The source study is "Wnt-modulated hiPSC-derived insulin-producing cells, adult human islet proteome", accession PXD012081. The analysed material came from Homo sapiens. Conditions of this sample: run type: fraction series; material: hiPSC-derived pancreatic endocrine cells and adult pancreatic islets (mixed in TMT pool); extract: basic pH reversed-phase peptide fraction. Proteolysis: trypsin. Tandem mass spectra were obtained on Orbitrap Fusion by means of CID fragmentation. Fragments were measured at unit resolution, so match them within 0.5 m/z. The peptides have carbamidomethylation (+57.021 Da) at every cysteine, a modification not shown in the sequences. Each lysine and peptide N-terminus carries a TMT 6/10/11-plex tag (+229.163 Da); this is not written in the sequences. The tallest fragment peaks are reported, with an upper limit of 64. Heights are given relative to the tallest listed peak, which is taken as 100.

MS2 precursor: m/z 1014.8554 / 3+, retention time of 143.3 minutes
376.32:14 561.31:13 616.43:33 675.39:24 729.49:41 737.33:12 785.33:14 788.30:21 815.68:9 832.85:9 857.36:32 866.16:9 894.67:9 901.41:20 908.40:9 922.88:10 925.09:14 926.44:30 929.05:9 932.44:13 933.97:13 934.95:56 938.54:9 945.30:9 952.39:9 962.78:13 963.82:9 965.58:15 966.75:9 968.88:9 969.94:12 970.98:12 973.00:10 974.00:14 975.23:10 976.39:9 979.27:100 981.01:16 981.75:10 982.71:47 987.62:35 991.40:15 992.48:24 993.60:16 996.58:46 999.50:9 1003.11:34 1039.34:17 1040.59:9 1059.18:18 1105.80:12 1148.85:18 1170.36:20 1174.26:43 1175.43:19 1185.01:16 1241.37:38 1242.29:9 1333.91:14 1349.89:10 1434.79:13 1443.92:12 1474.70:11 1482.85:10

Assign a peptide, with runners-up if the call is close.
  DSALIQMADGNQSQLAMNHLNGQK (firm)

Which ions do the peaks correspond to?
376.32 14 y1
561.31 13 y3
616.43 33 b4 or b10++
675.39 24 y4
729.49 41 y18+++ or b5
737.33 12 b12++
785.33 14 y12++
788.30 21 y5
815.68 9 unknown
832.85 9 unknown
857.36 32 b6
866.16 9 unknown
894.67 9 unknown
901.41 20 b15++
908.40 9 y6-NH3
922.88 10 unknown
925.09 14 unknown
926.44 30 unknown
929.05 9 unknown
932.44 13 unknown
933.97 13 unknown
934.95 56 y15++
938.54 9 unknown
945.30 9 unknown
952.39 9 unknown
962.78 13 unknown
963.82 9 unknown
965.58 15 unknown
966.75 9 unknown
968.88 9 unknown
969.94 12 unknown
970.98 12 unknown
973.00 10 unknown
974.00 14 unknown
975.23 10 unknown
976.39 9 unknown
979.27 100 unknown
981.01 16 unknown
981.75 10 unknown
982.71 47 unknown
987.62 35 unknown
991.40 15 unknown
992.48 24 y16++
993.60 16 unknown
996.58 46 unknown
999.50 9 unknown
1003.11 34 unknown
1039.34 17 y7
1040.59 9 unknown
1059.18 18 b8 or b18++
1105.80 12 unknown
1148.85 18 unknown
1170.36 20 y8
1174.26 43 b9
1175.43 19 b9 isotope
1185.01 16 unknown
1241.37 38 y9 or b21++
1242.29 9 unknown
1333.91 14 b23++
1349.89 10 y23++
1434.79 13 unknown
1443.92 12 unknown
1474.70 11 unknown
1482.85 10 y11